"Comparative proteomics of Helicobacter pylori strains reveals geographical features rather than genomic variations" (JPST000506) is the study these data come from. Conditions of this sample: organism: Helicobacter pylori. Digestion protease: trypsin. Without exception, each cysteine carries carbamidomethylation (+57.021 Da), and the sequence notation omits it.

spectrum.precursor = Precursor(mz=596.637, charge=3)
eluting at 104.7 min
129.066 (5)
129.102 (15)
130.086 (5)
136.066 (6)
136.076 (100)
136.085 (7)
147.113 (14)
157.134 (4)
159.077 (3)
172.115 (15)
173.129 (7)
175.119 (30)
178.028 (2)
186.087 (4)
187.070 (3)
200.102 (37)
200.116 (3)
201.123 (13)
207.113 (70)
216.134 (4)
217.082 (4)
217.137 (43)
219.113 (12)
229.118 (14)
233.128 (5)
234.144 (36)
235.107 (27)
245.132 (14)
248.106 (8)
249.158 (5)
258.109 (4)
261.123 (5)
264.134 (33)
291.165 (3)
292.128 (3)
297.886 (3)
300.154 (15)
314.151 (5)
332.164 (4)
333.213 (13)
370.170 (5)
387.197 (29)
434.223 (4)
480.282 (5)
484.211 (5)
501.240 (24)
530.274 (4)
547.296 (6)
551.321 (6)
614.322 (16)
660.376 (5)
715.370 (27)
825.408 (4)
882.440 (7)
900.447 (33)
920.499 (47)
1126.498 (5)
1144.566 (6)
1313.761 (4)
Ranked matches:
  MLSLSEQVGQTLNPDR, firm
Modifications: none
Calculated mass: 1786.8883 Da
Backbone bonds with an ion: 8 of 15
Organism: Helicobacter pylori
Precursor neutral mass: 1786.889 Da
Explained peaks: 175.119 y_1 | 217.137 a_2 | 245.132 b_2 | 314.151 b_3-18 | 332.164 b_3 | 370.170 y_3-17 | 387.197 y_3 | 484.211 y_4-17 | 501.240 y_4 | 614.322 y_5 | 715.370 y_6 | 825.408 y_7-18 | 882.440 y_8-18 | 900.447 y_8